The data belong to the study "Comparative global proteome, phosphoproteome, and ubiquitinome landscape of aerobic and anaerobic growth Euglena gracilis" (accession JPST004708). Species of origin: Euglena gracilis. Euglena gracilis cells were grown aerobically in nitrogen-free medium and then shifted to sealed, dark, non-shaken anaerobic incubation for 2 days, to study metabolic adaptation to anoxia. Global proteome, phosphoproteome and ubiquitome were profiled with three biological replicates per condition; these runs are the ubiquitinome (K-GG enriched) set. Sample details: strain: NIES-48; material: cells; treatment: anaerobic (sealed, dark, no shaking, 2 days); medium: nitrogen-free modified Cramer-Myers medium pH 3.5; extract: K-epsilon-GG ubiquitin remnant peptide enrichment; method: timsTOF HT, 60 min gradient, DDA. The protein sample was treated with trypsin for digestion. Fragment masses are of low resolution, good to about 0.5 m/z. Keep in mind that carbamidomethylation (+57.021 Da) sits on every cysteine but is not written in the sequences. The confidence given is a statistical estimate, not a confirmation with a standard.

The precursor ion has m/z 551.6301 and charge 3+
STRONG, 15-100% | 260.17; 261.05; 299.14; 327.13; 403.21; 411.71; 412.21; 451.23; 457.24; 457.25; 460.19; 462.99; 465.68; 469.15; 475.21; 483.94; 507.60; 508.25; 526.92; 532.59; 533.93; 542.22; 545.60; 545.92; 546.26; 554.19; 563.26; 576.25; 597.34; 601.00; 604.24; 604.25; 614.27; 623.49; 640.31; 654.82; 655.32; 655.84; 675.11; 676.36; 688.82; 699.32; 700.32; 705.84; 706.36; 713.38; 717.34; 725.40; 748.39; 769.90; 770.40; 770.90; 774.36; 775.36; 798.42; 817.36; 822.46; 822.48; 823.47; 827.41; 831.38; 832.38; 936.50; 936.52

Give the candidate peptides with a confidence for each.
K(gg)TMELNPQHSIIK
Conf.: secure, 99%
Not ruled out: nothing close

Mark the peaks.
{"260.17": "y2", "299.14": "y5^2", "327.13": "b2-NH3", "411.71": "y7^2", "457.24": "b3-H2O", "475.21": "b3", "545.60": "precursor-H2O^3", "576.25": "a4", "597.34": "y5", "604.25": "b4", "655.32": "y11^2", "699.32": "b5-H2O", "700.32": "b5-NH3", "706.36": "y12^2", "717.34": "b5", "725.40": "y6", "822.46": "y7", "831.38": "b6", "936.50": "y8"}

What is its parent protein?
Heat shock protein 90 (Q6WGI6), residues 580 to 592 (not unique: other genes encoding it, 1).

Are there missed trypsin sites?
It has none.

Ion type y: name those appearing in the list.
y2, y5, y6, y7, y8, y11 and y12.